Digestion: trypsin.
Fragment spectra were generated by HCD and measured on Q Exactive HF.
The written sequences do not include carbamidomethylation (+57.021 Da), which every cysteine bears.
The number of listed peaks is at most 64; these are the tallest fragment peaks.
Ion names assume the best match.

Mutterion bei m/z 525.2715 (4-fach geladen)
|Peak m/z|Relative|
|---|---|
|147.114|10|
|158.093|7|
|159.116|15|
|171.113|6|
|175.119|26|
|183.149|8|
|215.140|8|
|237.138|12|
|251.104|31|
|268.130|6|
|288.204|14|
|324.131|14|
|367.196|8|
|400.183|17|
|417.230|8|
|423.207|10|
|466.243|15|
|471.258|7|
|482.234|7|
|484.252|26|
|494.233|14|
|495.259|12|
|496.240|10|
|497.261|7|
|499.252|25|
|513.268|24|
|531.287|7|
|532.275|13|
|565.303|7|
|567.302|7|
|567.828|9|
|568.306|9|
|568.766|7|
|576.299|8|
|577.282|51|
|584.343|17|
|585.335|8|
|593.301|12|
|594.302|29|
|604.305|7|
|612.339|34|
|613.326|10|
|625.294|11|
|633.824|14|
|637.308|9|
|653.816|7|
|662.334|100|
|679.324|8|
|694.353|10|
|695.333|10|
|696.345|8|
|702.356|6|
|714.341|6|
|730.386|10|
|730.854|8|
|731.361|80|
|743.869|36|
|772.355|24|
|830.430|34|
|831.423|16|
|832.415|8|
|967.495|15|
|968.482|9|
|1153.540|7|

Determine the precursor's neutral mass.
The expression (m/z − 1.00728) × 4 evaluates to 2097.057 Da.

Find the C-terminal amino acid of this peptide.
R (arginine).

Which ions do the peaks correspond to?
y_1: 175.12
y_3: 466.24
y_4: 594.30
y_5: 731.36
y_6: 830.43
y_7: 967.50
y_7^2+: 484.25
y_9^2+: 577.28
y_10^2+: 633.82
y_11^2+: 662.33
y_12^2+: 743.87
y_12^3+: 496.24
b_5: 513.27
b_6: 612.34
b_8: 832.42
y_1-NH3: 158.09
y_5-NH3: 714.34
y_9-NH3^2+: 568.77
y_11-NH3^2+: 653.82
b_5-H2O: 495.26
a_2: 183.15
a_6: 584.34
internal-GL: 171.11
internal-HV: 237.14
internal-GEH: 324.13
internal-PSTN: 400.18
internal-PSTNV: 499.25

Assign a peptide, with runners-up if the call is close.
LPSTNVYGLGEHVHQQYR (0.99)

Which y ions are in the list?
y1, y3, y4, y5, y6, y7, y9, y10, y11 and y12.

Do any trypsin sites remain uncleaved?
None were missed.